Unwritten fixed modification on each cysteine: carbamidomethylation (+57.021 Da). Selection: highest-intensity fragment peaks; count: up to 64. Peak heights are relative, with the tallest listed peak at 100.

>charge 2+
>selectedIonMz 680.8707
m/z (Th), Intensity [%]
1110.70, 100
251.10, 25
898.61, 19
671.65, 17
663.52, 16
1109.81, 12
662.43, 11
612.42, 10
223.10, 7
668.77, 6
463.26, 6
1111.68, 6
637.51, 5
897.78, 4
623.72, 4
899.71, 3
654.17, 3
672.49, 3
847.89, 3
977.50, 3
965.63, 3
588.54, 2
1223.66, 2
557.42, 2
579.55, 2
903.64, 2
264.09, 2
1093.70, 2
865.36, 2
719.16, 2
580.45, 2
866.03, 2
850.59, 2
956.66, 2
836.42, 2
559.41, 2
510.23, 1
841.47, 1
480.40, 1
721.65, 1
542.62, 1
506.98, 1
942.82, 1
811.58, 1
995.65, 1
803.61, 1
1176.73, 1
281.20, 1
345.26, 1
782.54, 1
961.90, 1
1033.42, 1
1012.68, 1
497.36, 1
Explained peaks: 223.10 [a2], 251.10 [b2], 463.26 [b4], 612.42 [y10^2], 898.61 [y7], 899.71 [y7+i], 965.63 [b8], 1110.70 [y9], 1111.68 [y9+i], 1223.66 [y10]
Top hit: HLPDPIYEQIK(+8.01)
Confidence: 0.99
Mods: a heavy SILAC label on K11; Calculated mass: 1359.7278 Da; Precursor mass error: -0.7 ppm; Matched intensity: 57%; From protein: Serine acetyltransferase (cysE, P67764); Precursor neutral mass: 1359.727 Da

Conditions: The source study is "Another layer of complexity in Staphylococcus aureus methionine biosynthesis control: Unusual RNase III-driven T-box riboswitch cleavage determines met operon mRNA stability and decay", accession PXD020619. The material is from Staphylococcus aureus subsp. aureus str. Newman. Protein digestion was performed with trypsin. MS2 resolution: low (0.5 m/z tolerance).